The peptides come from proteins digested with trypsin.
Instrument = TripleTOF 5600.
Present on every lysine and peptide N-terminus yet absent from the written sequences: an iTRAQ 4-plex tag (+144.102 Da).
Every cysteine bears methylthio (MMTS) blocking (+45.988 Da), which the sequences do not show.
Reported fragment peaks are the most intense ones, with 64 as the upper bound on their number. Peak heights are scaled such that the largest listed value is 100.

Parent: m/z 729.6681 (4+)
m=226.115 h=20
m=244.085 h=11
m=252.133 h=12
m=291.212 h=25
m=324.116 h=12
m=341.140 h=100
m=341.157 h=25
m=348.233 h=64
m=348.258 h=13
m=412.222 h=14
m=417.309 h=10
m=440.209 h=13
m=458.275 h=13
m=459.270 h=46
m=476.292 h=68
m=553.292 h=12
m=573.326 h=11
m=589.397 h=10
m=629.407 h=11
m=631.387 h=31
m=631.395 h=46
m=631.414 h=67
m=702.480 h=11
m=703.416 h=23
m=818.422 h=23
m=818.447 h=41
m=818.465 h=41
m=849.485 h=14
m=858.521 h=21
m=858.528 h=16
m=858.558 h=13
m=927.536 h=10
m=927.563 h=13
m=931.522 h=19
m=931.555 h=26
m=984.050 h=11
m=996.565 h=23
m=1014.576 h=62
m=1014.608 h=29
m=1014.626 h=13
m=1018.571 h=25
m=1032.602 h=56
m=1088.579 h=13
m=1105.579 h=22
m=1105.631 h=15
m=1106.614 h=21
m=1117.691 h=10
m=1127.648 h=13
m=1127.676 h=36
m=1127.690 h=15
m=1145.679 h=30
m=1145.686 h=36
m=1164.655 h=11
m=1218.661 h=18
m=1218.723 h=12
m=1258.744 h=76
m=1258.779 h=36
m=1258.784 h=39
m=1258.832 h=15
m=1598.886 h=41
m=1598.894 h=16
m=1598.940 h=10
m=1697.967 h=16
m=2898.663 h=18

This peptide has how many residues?
Peptide length = 23 residues.

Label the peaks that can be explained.
* 291.21 = y1
* 348.23 = y2
* 476.29 = y3
* 703.42 = y5
* 818.45 = y6
* 931.52 = y7
* 1018.57 = y8
* 1105.58 = y9
* 553.29 = y9^2
* 1218.66 = y10
* 417.31 = b1
* 631.40 = b3
* 858.53 = b5
* 1032.60 = b7
* 1145.68 = b8
* 1258.74 = b9
* 1598.89 = b12
* 1697.97 = b13
* 849.49 = b13^2
* 459.27 = y3-17
* 1088.58 = y9-17
* 927.56 = b6-18
* 1014.58 = b7-18
* 1127.68 = b8-18
* 984.05 = b16-18^2
* 226.12 = internal PQ
* 440.21 = internal PQDV

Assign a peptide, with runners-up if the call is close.
KVDVQSSILPQDVLSSIDNIQGK
Confidence in the match: secure, 99%

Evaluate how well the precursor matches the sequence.
We calculate m/z 729.6658, so the error is +3.2 ppm.